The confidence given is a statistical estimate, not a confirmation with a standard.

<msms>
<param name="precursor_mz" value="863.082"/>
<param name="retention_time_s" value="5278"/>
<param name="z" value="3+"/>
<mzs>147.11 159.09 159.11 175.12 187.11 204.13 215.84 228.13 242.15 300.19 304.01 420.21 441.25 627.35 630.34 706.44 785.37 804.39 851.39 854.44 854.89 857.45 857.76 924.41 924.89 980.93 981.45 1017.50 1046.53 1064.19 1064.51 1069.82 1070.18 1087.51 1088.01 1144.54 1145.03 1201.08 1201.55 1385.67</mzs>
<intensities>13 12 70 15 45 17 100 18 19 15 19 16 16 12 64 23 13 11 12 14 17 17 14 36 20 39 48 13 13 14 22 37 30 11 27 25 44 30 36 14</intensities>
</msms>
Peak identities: 147.11 y1, 159.09 imm. W, 159.11 a2, 187.11 b2, 204.13 y2, 228.13 LN internal, 300.19 b3, 420.21 y4, 441.25 VLNN internal, 627.35 b6, 630.34 y6, 924.41 y15^2, 980.93 y16^2, 1017.50 y9, 1087.51 y18^2, 1088.01 y18^2 iso1, 1144.54 y19^2, 1201.08 y20^2, 1385.67 y12-H2O
Leading candidate: SVLNNVIFC[+57.0215]HQEESNWPLSEGK [probable, 90%]
Mods: carbamidomethylation on C9
Molecular formula: C113H171N31O37S
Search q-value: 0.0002
From protein: DNA repair protein RAD50 (RAD50, G3X6W2)
Protein positions: 149-170
Taxon: Bos taurus
Order not fixed by the main ion series: S1-V2, N5-V6, F8-E13, S14-W16, P17-L18, S19-E20

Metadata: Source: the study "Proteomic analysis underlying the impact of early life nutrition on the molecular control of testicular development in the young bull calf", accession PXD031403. Species of origin: Bos taurus. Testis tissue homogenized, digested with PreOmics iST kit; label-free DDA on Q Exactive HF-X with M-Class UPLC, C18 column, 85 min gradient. Sample conditions: material: testes parenchyma. For digestion, trypsin was used. The technique used to fragment the peptides was HCD.